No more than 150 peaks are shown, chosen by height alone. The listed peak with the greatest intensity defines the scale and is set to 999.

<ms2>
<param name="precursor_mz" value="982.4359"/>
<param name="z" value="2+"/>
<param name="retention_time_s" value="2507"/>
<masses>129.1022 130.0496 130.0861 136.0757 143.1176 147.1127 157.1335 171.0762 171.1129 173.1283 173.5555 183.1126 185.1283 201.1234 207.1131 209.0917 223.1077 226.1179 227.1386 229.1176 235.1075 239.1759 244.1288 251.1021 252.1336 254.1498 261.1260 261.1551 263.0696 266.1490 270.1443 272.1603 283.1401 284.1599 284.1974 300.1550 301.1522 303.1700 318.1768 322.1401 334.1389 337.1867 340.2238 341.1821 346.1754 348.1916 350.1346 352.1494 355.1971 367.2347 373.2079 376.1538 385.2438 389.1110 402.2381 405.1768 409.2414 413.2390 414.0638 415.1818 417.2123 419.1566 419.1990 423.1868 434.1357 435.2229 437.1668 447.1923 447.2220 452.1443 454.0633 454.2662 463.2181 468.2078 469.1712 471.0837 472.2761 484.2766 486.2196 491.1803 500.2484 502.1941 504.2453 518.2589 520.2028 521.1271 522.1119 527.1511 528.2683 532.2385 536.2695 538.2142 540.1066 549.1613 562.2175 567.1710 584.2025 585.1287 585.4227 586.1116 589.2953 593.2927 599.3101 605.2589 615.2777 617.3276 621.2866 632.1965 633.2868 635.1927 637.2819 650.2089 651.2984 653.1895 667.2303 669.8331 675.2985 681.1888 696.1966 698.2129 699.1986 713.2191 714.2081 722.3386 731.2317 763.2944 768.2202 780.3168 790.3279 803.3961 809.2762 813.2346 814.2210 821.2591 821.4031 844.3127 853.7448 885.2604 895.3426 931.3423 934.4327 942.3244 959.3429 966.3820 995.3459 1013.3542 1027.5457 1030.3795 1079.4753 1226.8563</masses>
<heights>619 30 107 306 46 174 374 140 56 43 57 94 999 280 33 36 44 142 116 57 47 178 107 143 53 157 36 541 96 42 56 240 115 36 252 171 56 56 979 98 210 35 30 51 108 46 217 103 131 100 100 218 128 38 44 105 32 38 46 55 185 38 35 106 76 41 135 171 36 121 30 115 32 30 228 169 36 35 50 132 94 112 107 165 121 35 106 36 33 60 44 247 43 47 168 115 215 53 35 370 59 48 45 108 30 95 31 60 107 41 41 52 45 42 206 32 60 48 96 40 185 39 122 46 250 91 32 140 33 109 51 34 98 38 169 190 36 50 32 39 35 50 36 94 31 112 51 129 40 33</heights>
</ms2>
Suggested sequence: LAVTSYADIADLM(ox)DC(triox)GNK [very likely]
Formula: C80H130N20O33S2
Cleavages seen: 14 of 17
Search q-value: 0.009
From protein: Kinesin-like protein KIF1C (KIF1C, O43896)
Protein's organism: Homo sapiens
Ions assigned: {"147.1127": "y1", "261.1551": "y2", "318.1768": "y3", "469.1712": "y4", "584.2025": "y5", "731.2317": "y6", "844.3127": "y7", "959.3429": "y8", "1030.3795": "y9", "185.1283": "b2", "284.1974": "b3", "385.2438": "b4", "472.2761": "b5", "821.4031": "b8", "129.1022": "y1-18", "130.0861": "y1-17", "244.1288": "y2-17", "301.1522": "y3-17", "452.1443": "y4-17", "567.1710": "y5-17", "667.2303": "y6-64", "713.2191": "y6-18", "714.2081": "y6-17", "780.3168": "y7-64", "895.3426": "y8-64", "942.3244": "y8-17", "966.3820": "y9-64", "1013.3542": "y9-17", "367.2347": "b4-18", "454.2662": "b5-18", "617.3276": "b6-18", "803.3961": "b8-18", "157.1335": "a2", "143.1176": "internal-AV-28", "171.1129": "internal-AV", "173.1283": "internal-VT-28", "183.1126": "internal-VT-18", "201.1234": "internal-VT", "207.1131": "internal-YA-28", "223.1077": "internal-SY-28", "229.1176": "internal-DI", "235.1075": "internal-YA", "251.1021": "internal-SY", "254.1498": "internal-AVT-18", "261.1260": "internal-LM(ox)", "263.0696": "internal-M(ox)D", "272.1603": "internal-AVT", "300.1550": "internal-ADI", "322.1401": "internal-SYA", "334.1389": "internal-TSY-18", "350.1346": "internal-YAD", "352.1494": "internal-TSY", "376.1538": "internal-DLM(ox)", "413.2390": "internal-IADL", "414.0638": "internal-M(ox)DC(triox)", "415.1818": "internal-DIAD", "423.1868": "internal-TSYA", "437.1668": "internal-SYAD", "447.1923": "internal-ADLM(ox)", "463.2181": "internal-YADI", "471.0837": "internal-M(ox)DC(triox)G", "491.1803": "internal-DLM(ox)D", "527.1511": "internal-LM(ox)DC(triox)", "136.0757": "Y immonium"}

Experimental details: The sample under study is from Homo sapiens. Recorded for this sample: material: purified recombinant KIF1C-GFP with PTPN21 FERM domain; treatment: PTPN21 FERM domain; salt: 150 mM NaCl. Peptides were produced with trypsin as the protease. The peptides were measured on Orbitrap Fusion.